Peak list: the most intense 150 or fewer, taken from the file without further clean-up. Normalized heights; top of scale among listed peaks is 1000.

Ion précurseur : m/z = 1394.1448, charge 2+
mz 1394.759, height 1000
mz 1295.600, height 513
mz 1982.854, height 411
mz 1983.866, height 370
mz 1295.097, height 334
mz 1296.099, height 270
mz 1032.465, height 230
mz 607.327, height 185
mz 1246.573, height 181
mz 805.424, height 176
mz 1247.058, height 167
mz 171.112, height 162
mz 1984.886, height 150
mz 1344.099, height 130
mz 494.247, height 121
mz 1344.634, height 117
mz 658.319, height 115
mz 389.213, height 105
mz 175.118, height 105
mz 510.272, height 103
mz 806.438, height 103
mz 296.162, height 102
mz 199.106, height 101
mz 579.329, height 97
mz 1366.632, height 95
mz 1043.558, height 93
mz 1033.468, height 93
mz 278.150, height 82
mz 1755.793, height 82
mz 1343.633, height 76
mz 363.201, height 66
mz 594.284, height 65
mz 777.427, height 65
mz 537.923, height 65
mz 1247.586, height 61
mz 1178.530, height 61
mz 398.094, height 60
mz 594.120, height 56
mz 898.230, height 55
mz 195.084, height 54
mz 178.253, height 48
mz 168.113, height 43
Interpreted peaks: y1 175.12, y3 389.21, y6 658.32, y10 1032.47, y19 1982.85, y24^2+ 1246.57, y25^2+ 1295.10, y26^2+ 1343.63, b2 199.11, b3 296.16, b8 805.42, b17 1755.79, y11-NH3 1178.53, b3-H2O 278.15, a2 171.11, a8 777.43, int. PPPA 363.20, int. PPAMI 510.27, int. PPPAMI 607.33, y10 isotope 1033.47, y25^2+ isotope 1295.60, y25^2+ 2nd isotope 1296.10, y19 isotope 1983.87, y19 2nd isotope 1984.89
Shortlist: {"TPPPPAMIPMGPAYNGYPGGYPGDVDR": "90%"}
Elemental formula: C126H183N31O37S2
Mass error: -2.9 ppm
Share of listed intensity explained: 63%
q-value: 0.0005
From protein: Lipolysis-stimulated lipoprotein receptor (LSR, Q86X29)
Position in protein: 336-362
Precursor neutral mass: 2786.275 Da

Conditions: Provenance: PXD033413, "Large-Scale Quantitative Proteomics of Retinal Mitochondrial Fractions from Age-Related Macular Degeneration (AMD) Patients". Sample source (organism): Homo sapiens. Recorded for this sample: material: retinal pigment epithelium, organelle-enriched fraction; clinical group: early AMD (Minnesota Grading System stage 2). Cleavage enzyme: trypsin. Instrument: Orbitrap Fusion Lumos.